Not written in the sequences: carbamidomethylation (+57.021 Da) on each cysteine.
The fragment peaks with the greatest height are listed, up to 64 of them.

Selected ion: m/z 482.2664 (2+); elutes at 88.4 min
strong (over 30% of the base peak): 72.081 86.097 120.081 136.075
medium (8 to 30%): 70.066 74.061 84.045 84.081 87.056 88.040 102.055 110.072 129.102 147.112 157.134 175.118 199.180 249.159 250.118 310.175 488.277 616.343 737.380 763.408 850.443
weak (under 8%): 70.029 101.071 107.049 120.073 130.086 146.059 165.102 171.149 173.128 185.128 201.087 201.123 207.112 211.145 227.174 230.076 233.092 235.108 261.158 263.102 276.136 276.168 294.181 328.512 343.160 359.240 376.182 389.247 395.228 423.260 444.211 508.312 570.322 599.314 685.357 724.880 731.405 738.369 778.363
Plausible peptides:
* LSFQEALR: 0.99
Explained intensity: 41% | Bond coverage: 6 of 7 | Measured neutral mass: 962.518 Da | Order not fixed by the main ion series: A6-L7
Fragment matches: 175.12 y1, 359.24 y3, 488.28 y4, 616.34 y5, 763.41 y6, 850.44 y7, 201.12 b2, 599.31 y5-NH3, 173.13 a2, 84.05 immonium E-H2O, 86.10 immonium L/I, 101.07 immonium Q, 102.06 immonium E, 120.08 immonium F

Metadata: Proteins were subjected to digestion with trypsin. The experiment used Q Exactive Plus as its mass spectrometer.